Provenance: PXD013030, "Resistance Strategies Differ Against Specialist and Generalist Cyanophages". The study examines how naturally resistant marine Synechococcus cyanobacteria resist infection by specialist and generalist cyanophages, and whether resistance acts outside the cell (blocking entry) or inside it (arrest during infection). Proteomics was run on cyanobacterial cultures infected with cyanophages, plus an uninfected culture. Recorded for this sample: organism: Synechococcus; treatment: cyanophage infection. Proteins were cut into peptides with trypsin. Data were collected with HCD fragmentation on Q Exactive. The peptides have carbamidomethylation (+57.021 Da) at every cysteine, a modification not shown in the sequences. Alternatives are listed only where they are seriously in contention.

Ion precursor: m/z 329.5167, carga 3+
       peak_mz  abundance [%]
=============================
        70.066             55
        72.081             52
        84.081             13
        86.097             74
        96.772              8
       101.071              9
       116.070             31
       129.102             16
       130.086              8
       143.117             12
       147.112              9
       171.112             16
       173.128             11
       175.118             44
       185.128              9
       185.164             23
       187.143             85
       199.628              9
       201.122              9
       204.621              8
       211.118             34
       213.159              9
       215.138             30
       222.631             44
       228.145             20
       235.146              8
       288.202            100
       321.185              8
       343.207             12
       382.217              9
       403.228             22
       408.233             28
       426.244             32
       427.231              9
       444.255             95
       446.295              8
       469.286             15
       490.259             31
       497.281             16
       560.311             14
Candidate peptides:
1. ARPTASDLR | near certain, 99%
Elemental formula: C40H71N15O14 | Precursor mass error: -2.2 ppm | Cleavages seen: 6 of 8 | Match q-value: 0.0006 | Order not shown by the fragments: A1-R2, P3-T4
Fragment assignments: 288.202 is y2 | 86.097 is imm. L/I | 70.066 is imm. P | 175.118 is y1 | 211.118 is b2-17 | 426.244 is b4 | 490.259 is y4 | 408.233 is b4-18 | 403.228 is y3 | 228.145 is b2 | 497.281 is b5 | 469.286 is a5 | 204.621 is b4-18(2+)